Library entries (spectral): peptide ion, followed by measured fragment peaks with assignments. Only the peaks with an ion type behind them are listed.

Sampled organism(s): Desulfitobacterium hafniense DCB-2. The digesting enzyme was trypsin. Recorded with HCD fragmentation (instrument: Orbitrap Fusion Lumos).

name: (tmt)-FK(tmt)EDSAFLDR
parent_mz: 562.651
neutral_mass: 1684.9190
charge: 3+
ms2:
- [112.0879, 38, "R-NH3 immonium"]
- [120.0818, 210, "F immonium"]
- [158.0939, 122, "y1-NH3"]
- [175.1205, 999, "y1"]
- [230.1723, 412, "tag ion"]
- [273.1219, 125, "y2-NH3"]
- [290.1486, 47, "y2"]
- [306.1477, 37, "internal SAF"]
- [349.2472, 58, "a1"]
- [377.2424, 80, "b1"]
- [386.2071, 61, "y3-NH3"]
- [403.2336, 46, "y3"]
- [432.2776, 72, "b3++"]
- [489.7917, 543, "b4++"]
- [533.3081, 198, "b5++"]
- [550.3031, 64, "y4"]
- [568.8271, 414, "b6++"]
- [621.3414, 63, "y5"]
- [642.3618, 259, "b7++"]
- [642.8633, 361, "b7++ iso1"]
- [655.3574, 78, "y9++"]
- [655.8591, 113, "y9++ iso1"]
- [698.9049, 42, "b8++"]
- [708.3740, 506, "y6"]
- [756.4120, 215, "b9++"]
- [823.4011, 94, "y7"]
- [952.4454, 79, "y8"]
Confidence: 99%